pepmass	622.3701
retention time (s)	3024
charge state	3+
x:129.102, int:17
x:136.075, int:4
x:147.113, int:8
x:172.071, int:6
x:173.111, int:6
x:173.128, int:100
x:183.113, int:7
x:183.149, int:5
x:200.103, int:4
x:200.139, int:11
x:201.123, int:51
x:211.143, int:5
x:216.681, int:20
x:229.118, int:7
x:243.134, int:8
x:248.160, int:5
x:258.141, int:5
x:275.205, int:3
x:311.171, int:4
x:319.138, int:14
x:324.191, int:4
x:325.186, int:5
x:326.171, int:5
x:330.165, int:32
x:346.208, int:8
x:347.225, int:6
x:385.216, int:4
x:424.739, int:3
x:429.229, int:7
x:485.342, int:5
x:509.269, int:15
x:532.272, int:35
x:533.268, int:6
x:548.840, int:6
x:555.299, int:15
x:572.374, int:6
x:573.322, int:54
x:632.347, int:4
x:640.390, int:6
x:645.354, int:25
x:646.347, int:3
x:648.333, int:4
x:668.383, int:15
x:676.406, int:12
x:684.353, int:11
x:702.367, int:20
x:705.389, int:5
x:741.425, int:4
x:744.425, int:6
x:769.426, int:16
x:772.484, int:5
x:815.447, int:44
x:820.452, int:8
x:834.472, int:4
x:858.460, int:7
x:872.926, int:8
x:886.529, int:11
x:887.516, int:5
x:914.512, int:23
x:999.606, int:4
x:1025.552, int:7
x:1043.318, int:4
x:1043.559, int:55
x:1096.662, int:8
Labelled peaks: 147.113 y1, 275.205 y2, 485.342 y4, 572.374 y5, 772.484 y7, 886.529 y8, 999.606 y9, 1096.662 y10, 548.840 y10^2, 555.299 b6, 668.383 b7, 769.426 b8, 385.216 b8^2, 129.102 y1-H2O, 424.739 b9-H2O^2
Best match: RGLNGGITPLNSISPLKK [probable]
Chemical formula: C82H145N25O24
Monoisotopic mass: 1864.0894 Da
Error: -0.5 ppm
Share of listed intensity explained: 15%
Bond coverage: 10 of 17
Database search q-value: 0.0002
Protein match: Cytoplasmic polyadenylation element-binding protein 4 (Cpeb4, Q7TN98)
Protein positions: 319-336
Measured neutral mass: 1864.088 Da
Looks chimeric with: TVEVLEPEVTK, charge 2, m/z 622.34; its peaks: 201.123 b2, 248.160 y2, 330.165 b3, 347.225 y3, 429.229 b4, 573.322 y5, 702.367 y6, 815.447 y7, 914.512 y8, 1043.559 y9

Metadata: In terms of species, the sample is from Mus musculus. Sample details: strain: NRAS-mutated mouse melanoma cells; material: cultured melanoma cells; medium: HAM F-12 with 10% fetal bovine serum; extract: anti-ARAF immunoprecipitation, on-bead tryptic digest. Digestion of the proteins employed trypsin. Note that the data were acquired on Q Exactive HF-X with HCD fragmentation.